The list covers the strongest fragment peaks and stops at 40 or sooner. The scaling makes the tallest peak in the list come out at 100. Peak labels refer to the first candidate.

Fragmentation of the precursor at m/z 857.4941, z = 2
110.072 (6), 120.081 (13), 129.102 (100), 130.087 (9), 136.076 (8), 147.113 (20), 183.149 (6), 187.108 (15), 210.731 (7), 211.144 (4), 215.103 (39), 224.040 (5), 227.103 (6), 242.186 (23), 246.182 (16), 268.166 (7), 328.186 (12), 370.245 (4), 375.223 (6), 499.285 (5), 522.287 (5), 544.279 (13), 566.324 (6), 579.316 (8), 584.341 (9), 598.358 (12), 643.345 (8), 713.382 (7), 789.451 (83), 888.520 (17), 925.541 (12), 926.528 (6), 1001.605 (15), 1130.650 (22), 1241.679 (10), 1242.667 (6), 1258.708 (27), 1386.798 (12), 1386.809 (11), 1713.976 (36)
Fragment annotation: y1 +K (147.113) | y2 +V (246.182) | y3 +E (375.223) | y4 +F (522.287) | y5 +G (579.316) | y7 +PL (789.451) | y8 +V (888.520) | y9 +L (1001.605) | y10 +E (1130.650) | y11 +Q (1258.708) | y12 +K (1386.798) | b2 +DV (215.103) | b3 +I (328.186) | b5 +KQ (584.341) | b6 +E (713.382) | b8 +LV (925.541) | y1-H2O (129.102) | y1-NH3 (130.087) | y11-NH3 (1241.679) | b5-H2O (566.324) | a2 (187.108) | p (1713.976) | internal PL-CO (183.149) | internal PL (211.144) | internal IK (242.186) | internal PLG (268.166) | internal IKQ (370.245) | internal IKQE (499.285) | internal PLGFE (544.279) | internal PLGFEV (643.345) | imm(F) (120.081)
Candidate sequences:
1. DVIKQELVPLGFEVK (0.99)
Formula: C80H132N18O23
Theoretical neutral mass: 1712.9713 Da
Precursor error: +1.4 ppm
Organism: Bacillus subtilis
Precursor neutral mass: 1712.974 Da

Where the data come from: Species: Bacillus subtilis subsp. subtilis str. 168. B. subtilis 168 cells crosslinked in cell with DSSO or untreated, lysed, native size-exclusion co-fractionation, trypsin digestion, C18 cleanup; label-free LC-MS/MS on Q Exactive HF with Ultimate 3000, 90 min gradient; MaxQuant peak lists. Experimental condition: strain: 168. Proteins were cut into peptides with trypsin.